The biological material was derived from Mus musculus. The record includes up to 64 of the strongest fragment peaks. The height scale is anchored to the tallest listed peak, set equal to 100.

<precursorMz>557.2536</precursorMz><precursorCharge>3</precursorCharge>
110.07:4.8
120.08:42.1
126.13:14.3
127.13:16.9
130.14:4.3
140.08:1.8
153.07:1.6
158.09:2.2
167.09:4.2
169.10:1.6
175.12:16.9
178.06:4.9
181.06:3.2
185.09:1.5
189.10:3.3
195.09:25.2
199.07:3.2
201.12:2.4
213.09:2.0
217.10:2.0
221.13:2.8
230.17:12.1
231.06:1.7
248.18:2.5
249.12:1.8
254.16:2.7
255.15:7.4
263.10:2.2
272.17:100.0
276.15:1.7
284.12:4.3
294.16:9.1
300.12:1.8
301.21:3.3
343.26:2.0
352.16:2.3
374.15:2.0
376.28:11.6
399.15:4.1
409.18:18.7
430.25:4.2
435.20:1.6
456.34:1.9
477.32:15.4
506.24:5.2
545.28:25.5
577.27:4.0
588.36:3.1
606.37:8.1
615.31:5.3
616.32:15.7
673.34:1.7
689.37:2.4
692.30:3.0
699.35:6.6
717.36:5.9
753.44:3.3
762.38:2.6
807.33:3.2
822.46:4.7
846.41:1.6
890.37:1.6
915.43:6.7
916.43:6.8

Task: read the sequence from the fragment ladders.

At charge 3+, a precursor m/z of 557.2536 gives a neutral mass of 1668.739 Da.

Take water plus a proton (19.018) as the start and read the y series from the C-terminus:
y1 175.12: +156.10 = R
y2 272.17: +97.05 = P
y? 615.31: +343.14 = a gap of unknown composition
y? 762.38: +147.07 = F
Interval from the last y ion to the full peptide (MH+): 907.37 = a gap of unknown composition

For the b series, read from the N-terminus and start from a proton (1.007):
b2 195.09: +194.08 = a gap that may be G + H (this step gives no order)
b3 294.16: +99.07 = V
b4 409.18: +115.02 = D
b5 506.24: +97.06 = P
b6 577.27: +71.03 = A
b7 692.30: +115.03 = tentatively D
b8 807.33: +115.03 = D

Given the precursor mass, the b ion at 807.33 and the y ion at 762.38 break bonds that are 101.04 apart: T

Combined: <gap 194.08>VDPA<gap 115.03>DTF<gap 343.14>PR. These steps give only the mass of each gap.

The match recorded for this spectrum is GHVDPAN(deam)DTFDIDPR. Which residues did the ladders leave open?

194.08 = GH (calculated 194.080)
115.03 = N(deam) (calculated 115.027)
343.14 = DID (calculated 343.138)
Its calculated mass is 1668.738 Da, and the precursor gives 1668.739.

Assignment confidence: 0.99
Annotated peaks:
ion	m/z
y2+	272.17
immonium F	120.08
b2+	195.09
b4+	409.18
y1+	175.12
b3+	294.16
y2-NH3+	255.15
y5+	615.31
b5+	506.24
immonium H	110.07
internal-DPA	284.12
a2+	167.09
internal-DPAN(deam)	399.15
b6+	577.27
b8+	807.33
b7+	692.30
internal-TF-CO	221.13
y2-H2O+	254.16
y6+	762.38
internal-HVD	352.16
internal-FD	263.10
y1-NH3+	158.09
internal-DP	213.09
internal-TF	249.12
internal-N(deam)D	231.06
b3-H2O+	276.15
y7-NH3+	846.41
b9-H2O+	890.37
internal-PA	169.10
internal-DP-CO	185.09